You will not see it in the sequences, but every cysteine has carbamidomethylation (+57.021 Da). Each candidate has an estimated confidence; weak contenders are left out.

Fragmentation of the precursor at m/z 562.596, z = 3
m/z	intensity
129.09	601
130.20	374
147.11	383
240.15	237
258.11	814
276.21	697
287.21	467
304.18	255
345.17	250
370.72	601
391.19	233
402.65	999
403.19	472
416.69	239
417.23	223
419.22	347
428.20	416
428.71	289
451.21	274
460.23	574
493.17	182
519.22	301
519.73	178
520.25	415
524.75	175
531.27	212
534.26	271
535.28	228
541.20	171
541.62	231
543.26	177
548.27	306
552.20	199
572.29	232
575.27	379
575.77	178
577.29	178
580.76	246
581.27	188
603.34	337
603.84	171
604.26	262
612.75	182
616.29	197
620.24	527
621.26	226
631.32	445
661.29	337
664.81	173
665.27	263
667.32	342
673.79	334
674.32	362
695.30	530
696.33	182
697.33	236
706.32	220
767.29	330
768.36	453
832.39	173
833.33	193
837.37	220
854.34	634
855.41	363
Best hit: FRPM[+15.9949]FHSFTGADEK [0.99]
Formula: C76H108N20O22S; Cleavages seen: 11 of 13; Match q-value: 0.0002; Measured neutral mass: 1684.766 Da; Order not fixed by the main ion series: F1-R2, P3-M4
Explained peaks: 147.11 = y1, 276.21 = y2, 391.19 = y3, 519.22 = y5, 620.24 = y6, 767.29 = y7, 854.34 = y8, 304.18 = b2, 548.27 = b4, 695.30 = b5, 832.39 = b6, 416.69 = b6++, 460.23 = b7++, 612.75 = b10++, 129.09 = y1-H2O, 837.37 = y8-NH3, 451.21 = b7-H2O++, 524.75 = b8-H2O++, 603.84 = b10-H2O++, 621.26 = y6 isotope, 696.33 = b5 isotope, 855.41 = y8 isotope

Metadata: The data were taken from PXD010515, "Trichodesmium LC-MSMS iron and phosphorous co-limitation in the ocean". Sample origin: Trichodesmium erythraeum IMS101. Conditions of this sample: strain: IMS101. Digestion enzyme: trypsin. What were the spectra measured on? Orbitrap Fusion. MS2 resolution: low (0.5 m/z tolerance).